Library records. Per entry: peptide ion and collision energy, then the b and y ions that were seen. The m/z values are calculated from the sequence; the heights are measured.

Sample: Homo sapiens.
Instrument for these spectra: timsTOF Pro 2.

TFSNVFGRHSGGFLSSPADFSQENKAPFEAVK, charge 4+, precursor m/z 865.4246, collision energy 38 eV
523.762	67% [b9++]
549.267	46% [b5+]
674.349	91% [y12++]
690.382	62% [y6+]
747.883	84% [y13++]
754.376	79% [b14++]
841.408	5% [b16++]
889.441	75% [y16++]
889.514	31% [y8+]
976.473	57% [y18++]
982.966	67% [b19++]
1003.557	47% [y9+]
1033.016	48% [y19++]
1056.500	100% [b20++]
1100.016	46% [b21++]
1106.550	53% [y20++]
1247.592	13% [b12+]
1433.681	37% [b27++]
1507.215	5% [b28++]

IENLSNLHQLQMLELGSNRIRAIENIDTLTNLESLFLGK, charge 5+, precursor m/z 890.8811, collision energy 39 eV
243.134	72% [b2+]
289.189	82% [y5++]
317.218	65% [y3+]
357.177	52% [b3+]
453.768	28% [y8++]
461.243	65% [b8++]
464.287	27% [y4+]
470.261	42% [b4+]
510.790	49% [y9++]
561.314	41% [y10++]
577.371	21% [y5+]
581.814	69% [b10++]
645.844	57% [b11++]
664.403	72% [y6+]
711.364	57% [b12++]
784.420	36% [b7+]
793.445	63% [y7+]
832.427	66% [b14++]
906.529	50% [y8+]
960.520	30% [y17++]
1020.572	41% [y9+]
1049.537	100% [b9+]
1121.620	83% [y10+]
1152.610	58% [b20++]
1162.621	37% [b10+]
1335.752	39% [y12+]
1421.721	5% [b12+]

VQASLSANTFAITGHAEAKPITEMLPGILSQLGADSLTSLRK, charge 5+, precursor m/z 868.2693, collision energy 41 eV
228.134	51% [b2+]
299.171	13% [b3+]
303.214	29% [y2+]
386.203	38% [b4+]
402.751	39% [y7++]
460.264	47% [y8++]
495.783	31% [y9++]
499.287	25% [b5+]
503.330	38% [y4+]
524.293	69% [y10++]
580.835	33% [y11++]
604.378	29% [y5+]
644.865	35% [y12++]
657.357	16% [b7+]
688.381	50% [y13++]
717.462	26% [y6+]
744.923	24% [y14++]
771.400	18% [b8+]
804.494	25% [y7+]
849.926	28% [b17++]
872.447	7% [b9+]
878.502	100% [y17++]
885.444	33% [b18++]
919.521	33% [y8+]
935.044	37% [y18++]
990.558	39% [y9+]
1000.564	31% [y19++]
1047.579	54% [y10+]
1065.085	29% [y20++]
1105.084	29% [b22++]
1115.609	24% [y21++]
1160.663	24% [y11+]
1169.605	26% [b23++]
1172.151	3% [y22++]
1220.678	27% [y23++]
1288.722	22% [y12+]
1340.194	21% [b26++]
1375.754	8% [y13+]
1420.284	12% [y27++]
1488.813	12% [y28++]
1488.838	17% [y14+]

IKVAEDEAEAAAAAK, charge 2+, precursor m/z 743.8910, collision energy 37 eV
242.186	74% [b2+]
341.255	54% [b3+]
360.224	54% [y4+]
412.292	65% [b4+]
431.261	41% [y5+]
502.298	90% [y6+]
541.334	72% [b5+]
631.341	52% [y7+]
656.361	38% [b6+]
702.378	58% [y8+]
785.404	33% [b7+]
831.421	47% [y9+]
856.441	40% [b8+]
946.448	45% [y10+]
985.484	41% [b9+]
1056.521	46% [b10+]
1075.490	100% [y11+]
1146.527	62% [y12+]
1198.595	32% [b12+]
1245.596	26% [y13+]
1269.632	30% [b13+]
1340.669	5% [b14+]

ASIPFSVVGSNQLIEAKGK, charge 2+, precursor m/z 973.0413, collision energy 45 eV
204.134	54% [y2+]
272.160	76% [b3+]
332.229	51% [y3+]
403.266	62% [y4+]
516.282	40% [b5+]
532.309	95% [y5+]
603.314	44% [b6+]
645.393	39% [y6+]
702.382	19% [b7+]
801.451	23% [b8+]
858.472	5% [b9+]
886.536	40% [y8+]
945.504	34% [b10+]
1000.579	38% [y9+]
1087.611	62% [y10+]
1144.632	100% [y11+]
1243.700	61% [y12+]
1300.690	28% [b13+]
1342.769	63% [y13+]
1413.774	30% [b14+]
1429.801	42% [y14+]
1542.816	44% [b15+]
1576.869	44% [y15+]
1613.853	29% [b16+]

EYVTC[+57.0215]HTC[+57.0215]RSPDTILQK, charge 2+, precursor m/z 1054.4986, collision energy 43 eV
388.255	97% [y3+]
814.467	98% [y7+]
1057.600	12% [y9+]
1455.737	55% [y12+]
1607.658	100% [b13+]

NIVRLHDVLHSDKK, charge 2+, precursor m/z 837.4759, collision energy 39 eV
275.208	75% [y2+]
477.267	45% [y4+]
826.478	83% [y7+]
848.474	56% [b7+]
941.505	100% [y8+]
947.542	82% [b8+]
1060.626	61% [b9+]